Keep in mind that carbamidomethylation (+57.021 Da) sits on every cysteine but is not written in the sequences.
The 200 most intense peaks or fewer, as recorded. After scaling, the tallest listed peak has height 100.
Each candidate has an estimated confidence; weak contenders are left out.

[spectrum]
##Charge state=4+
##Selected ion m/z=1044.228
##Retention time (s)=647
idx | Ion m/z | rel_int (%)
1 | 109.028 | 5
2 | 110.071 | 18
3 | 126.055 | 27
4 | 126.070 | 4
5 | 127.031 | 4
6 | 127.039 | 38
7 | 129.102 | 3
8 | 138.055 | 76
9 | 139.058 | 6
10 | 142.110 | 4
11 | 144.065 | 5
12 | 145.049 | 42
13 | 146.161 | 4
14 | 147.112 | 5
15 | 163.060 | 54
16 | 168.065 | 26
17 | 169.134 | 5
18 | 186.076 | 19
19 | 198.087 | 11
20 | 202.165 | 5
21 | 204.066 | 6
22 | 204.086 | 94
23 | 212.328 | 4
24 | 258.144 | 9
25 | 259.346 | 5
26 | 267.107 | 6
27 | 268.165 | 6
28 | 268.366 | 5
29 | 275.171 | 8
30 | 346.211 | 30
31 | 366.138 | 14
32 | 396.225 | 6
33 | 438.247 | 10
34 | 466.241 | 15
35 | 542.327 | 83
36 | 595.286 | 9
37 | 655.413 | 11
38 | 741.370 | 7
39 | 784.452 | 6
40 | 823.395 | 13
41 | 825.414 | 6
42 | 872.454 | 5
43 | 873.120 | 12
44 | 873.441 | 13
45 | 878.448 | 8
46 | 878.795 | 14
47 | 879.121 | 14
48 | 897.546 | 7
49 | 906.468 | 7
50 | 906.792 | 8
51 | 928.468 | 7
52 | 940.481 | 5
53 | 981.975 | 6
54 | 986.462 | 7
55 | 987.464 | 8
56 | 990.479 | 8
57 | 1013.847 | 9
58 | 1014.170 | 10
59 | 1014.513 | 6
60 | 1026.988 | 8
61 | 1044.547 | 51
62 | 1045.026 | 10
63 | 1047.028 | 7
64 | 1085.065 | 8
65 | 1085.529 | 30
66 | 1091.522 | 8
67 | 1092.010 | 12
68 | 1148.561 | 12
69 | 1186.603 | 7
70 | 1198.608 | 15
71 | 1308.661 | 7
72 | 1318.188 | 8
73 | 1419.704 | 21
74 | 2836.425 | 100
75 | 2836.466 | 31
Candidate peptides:
#1 GSALHEDIYVLHEN[Glycan:HexNAc2Hex7]GTLEIPVAQK (90%)
Modified residues: an N-glycan of composition HexNAc2Hex7 on N14 | Matched intensity: 56% | Backbone bonds with an ion: 13 of 23 | Stretches of unproven order: G1-H5, D7-I8, H12-T16, P20-V21
Assigned peaks:
2836.43  Y1
204.09  oxonium HexNAc
542.33  y5
138.06  oxonium HexNAc fragment
346.21  y3
1085.53  b10
168.07  oxonium HexNAc-2H2O
186.08  oxonium HexNAc-H2O
110.07  immonium H
1198.61  b11
466.24  b5
366.14  oxonium HexHexNAc
823.40  b8
198.09  b3-18
655.41  y6
438.25  a5
258.14  y2-17
1013.85  Y2^3
595.29  b6
275.17  y2
987.46  b9 isotope
878.45  Y0^3
897.55  y8
986.46  b9
396.23  int PVAQ
139.06  oxonium HexNAc fragment isotope
784.45  y7
268.17  int PVA
267.11  int HE
147.11  y1
144.07  oxonium HexNAc fragment
129.10  y1-18

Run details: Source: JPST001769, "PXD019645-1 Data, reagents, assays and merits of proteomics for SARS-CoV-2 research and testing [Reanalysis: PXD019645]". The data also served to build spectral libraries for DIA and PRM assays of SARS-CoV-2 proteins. Proteins were subjected to digestion with trypsin. Spectra were acquired on Orbitrap Fusion Lumos.